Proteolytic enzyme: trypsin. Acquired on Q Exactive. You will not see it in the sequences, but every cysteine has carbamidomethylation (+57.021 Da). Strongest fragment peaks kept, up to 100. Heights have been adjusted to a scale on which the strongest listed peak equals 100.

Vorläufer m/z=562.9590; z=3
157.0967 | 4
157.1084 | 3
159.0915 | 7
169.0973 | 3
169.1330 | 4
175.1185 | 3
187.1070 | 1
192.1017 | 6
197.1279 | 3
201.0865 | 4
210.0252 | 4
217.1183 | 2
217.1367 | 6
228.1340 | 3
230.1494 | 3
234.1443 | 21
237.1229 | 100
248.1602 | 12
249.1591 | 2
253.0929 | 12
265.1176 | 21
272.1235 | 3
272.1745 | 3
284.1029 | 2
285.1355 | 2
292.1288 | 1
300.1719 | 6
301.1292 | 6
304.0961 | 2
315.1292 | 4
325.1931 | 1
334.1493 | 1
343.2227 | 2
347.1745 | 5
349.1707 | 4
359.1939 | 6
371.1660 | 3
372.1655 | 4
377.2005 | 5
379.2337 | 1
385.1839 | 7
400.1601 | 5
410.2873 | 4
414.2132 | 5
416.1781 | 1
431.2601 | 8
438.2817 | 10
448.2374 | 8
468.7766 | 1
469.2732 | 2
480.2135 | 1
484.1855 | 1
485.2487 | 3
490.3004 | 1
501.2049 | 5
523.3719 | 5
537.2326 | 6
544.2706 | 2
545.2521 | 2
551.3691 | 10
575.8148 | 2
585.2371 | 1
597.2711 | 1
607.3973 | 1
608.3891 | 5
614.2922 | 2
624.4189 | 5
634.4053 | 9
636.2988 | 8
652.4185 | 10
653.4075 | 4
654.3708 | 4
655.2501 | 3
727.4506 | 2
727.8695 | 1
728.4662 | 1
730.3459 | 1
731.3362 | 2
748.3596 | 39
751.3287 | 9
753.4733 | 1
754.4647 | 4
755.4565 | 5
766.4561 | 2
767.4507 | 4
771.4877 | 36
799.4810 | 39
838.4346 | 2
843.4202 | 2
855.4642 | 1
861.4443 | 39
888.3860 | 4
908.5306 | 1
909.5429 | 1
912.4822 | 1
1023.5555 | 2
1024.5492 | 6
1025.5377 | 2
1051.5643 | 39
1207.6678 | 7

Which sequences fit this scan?
RPAILTFHDVGMDSK (prob. 99%)

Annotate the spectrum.
217.1183 → y2-NH3
234.1443 → y2
272.1235 → int DVG
304.0961 → int GMD
325.1931 → b3
349.1707 → y3
400.1601 → int FHD
410.2873 → a4
438.2817 → b4
468.7766 → b8++
480.2135 → y4
501.2049 → int TFHD
523.3719 → a5
537.2326 → y5
551.3691 → b5
575.8148 → b10++
624.4189 → a6
634.4053 → b6-H2O
636.2988 → y6
652.4185 → b6
751.3287 → y7
771.4877 → a7
799.4810 → b7
888.3860 → y8
1051.5643 → b9
1207.6678 → b11